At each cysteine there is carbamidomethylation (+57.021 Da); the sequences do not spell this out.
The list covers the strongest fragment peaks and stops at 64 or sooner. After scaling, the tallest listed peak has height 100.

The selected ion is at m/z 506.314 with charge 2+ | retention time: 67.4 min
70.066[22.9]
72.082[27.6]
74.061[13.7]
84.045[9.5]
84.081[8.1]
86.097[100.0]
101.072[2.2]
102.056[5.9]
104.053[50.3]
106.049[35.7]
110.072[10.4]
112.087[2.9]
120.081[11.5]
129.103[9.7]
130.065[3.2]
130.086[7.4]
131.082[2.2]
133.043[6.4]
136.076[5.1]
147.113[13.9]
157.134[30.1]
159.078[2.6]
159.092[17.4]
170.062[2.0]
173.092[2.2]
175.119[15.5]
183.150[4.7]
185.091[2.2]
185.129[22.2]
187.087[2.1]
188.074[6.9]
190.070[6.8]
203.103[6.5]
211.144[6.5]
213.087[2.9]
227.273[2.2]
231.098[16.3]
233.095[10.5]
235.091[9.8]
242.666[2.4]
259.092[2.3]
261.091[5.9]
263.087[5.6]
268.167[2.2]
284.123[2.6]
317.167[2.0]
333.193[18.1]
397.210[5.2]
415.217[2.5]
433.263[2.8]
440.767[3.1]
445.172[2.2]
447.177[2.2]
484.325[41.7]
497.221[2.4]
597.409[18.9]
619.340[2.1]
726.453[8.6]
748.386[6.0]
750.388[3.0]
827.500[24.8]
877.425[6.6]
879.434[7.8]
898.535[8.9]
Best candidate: LATELPLVR (prob. 0.99)
Calculated mass: 1010.6124 Da
Matched intensity: 58%
Bond coverage: 6 of 8
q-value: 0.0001
Protein match: 2-dehydro-3-deoxy-L-arabinonate dehydratase (Pden_4666, A1BB33)
Residues: 161-169
Organism: Paracoccus denitrificans
Residues the ladder does not order: P6-V8
Peak identities: 175.119 is y1 | 484.325 is y4 | 242.666 is y4 2+ | 597.409 is y5 | 726.453 is y6 | 827.500 is y7 | 898.535 is y8 | 185.129 is b2 | 415.217 is b4 | 440.767 is y8-H2O 2+ | 268.167 is b3-H2O | 397.210 is b4-H2O | 157.134 is a2 | 173.092 is int AT | 183.150 is int LP-CO | 203.103 is int TE-CO | 211.144 is int LP | 213.087 is int TE-H2O | 231.098 is int TE | 70.066 is immonium P | 72.082 is immonium V | 74.061 is immonium T | 84.045 is immonium E-H2O | 86.097 is immonium L/I | 102.056 is immonium E | 112.087 is immonium R-NH3

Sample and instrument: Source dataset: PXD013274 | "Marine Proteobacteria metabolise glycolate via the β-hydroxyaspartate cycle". Sample species: Paracoccus denitrificans PD1222. The sample: strain: PD1222; material: cells; time: mid-exponential phase; extract: SDS lysate, tryptic peptides (SP3). Digestion protease: trypsin. Which instrument? Q Exactive.